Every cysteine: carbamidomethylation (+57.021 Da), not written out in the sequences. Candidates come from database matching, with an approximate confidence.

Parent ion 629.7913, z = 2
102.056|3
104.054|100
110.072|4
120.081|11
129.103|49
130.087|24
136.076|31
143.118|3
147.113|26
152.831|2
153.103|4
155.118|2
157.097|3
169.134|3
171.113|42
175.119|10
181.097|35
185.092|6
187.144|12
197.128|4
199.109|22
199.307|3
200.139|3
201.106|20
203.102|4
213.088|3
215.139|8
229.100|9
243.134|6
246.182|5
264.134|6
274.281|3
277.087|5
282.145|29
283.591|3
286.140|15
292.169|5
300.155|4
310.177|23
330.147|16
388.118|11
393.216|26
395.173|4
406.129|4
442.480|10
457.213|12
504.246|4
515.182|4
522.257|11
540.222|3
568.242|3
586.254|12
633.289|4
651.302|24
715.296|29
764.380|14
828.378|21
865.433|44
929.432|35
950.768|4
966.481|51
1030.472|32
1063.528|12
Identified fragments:
mz,ion
102.056,imm. E
104.054,imm. M
129.103,y1-H2O
130.087,y1-NH3
136.076,imm. Y
147.113,y1
171.113,internal PT-CO
181.097,internal PT-H2O
185.092,internal TT-H2O
187.144,internal TI-CO
197.128,internal TI-H2O
199.109,internal PT
201.106,a2
203.102,internal TT
215.139,internal TI
229.100,b2
243.134,internal IE
277.087,internal EM(ox)
282.145,internal PTT-H2O
300.155,internal PTT
310.177,y2
330.147,b3
388.118,internal EEM(ox)-H2O
393.216,y3-CH4SO
406.129,internal EEM(ox)
457.213,y3
522.257,y4-CH4SO
568.242,y4-H2O
586.254,y4
651.302,y5-CH4SO
715.296,y5
764.380,y6-CH4SO
828.378,y6
865.433,y7-CH4SO
929.432,y7
966.481,y8-CH4SO
1030.472,y8
1063.528,y9-CH4SO
First choice: MPTTIEEM(ox)YK
Match confidence: 99%
Error: +4.7 ppm
Share of listed intensity explained: 87%
Bonds covered: 8 of 9
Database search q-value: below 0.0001
Residues the ladder does not order: M1-P2

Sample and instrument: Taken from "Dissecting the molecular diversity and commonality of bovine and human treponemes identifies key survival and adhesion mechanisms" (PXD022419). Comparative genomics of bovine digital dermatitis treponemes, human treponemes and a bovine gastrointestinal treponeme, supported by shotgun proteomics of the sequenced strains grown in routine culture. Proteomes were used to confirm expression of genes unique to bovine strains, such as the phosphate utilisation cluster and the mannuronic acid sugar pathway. Sample conditions: material: cell pellet. Cleavage enzyme: trypsin. Spectrometer: Q Exactive.